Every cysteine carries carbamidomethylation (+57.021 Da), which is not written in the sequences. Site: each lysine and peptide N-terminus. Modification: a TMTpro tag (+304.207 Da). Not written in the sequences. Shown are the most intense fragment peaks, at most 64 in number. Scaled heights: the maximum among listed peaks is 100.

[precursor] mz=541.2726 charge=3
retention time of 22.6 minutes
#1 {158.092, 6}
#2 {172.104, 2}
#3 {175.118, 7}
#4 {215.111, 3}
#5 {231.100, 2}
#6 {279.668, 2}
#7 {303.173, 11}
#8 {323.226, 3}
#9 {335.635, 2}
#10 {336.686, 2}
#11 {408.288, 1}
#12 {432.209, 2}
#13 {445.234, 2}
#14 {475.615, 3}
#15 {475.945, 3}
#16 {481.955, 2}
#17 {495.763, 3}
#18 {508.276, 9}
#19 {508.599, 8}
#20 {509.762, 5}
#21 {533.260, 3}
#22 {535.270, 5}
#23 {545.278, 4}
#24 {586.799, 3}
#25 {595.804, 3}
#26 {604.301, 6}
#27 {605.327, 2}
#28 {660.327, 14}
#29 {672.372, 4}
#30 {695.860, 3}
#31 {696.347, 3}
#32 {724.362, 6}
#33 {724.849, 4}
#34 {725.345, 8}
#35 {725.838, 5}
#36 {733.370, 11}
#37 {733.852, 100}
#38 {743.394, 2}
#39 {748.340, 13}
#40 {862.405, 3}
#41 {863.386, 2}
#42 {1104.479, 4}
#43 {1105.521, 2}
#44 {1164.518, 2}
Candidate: GRGGGAEEATEAGR (secure, 99%)
Monoisotopic mass: 1620.8141 Da; Intensity explained: 33%; Backbone bonds with an ion: 9 of 13; Taxon: Homo sapiens
Peak assignments: 660.327 is b11++; 303.173 is y3+; 175.118 is y1+; 724.362 is b13++; 604.301 is y6+; 158.092 is y1-NH3+; 509.762 is b8++; 535.270 is prec-H2O+++; 1104.479 is y12+; 545.278 is b9++; 672.372 is b5-NH3+; 862.405 is y8+; 695.860 is b12++; 586.799 is b10-H2O++; 215.111 is y2-NH3+; 595.804 is b10++; 533.260 is y5+; 336.686 is b5-NH3++; 743.394 is b6-NH3+; 445.234 is b7++; 279.668 is b3-NH3++

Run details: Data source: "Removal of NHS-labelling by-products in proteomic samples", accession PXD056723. Species listed for the study: Homo sapiens and Bos taurus. Recorded for this sample: strain: Expi293; material: cell line tryptic peptides; treatment: Tris quench. The peptides result from digestion with trypsin. The mass spectrometer used was Orbitrap Ascend, with HCD as the fragmentation method.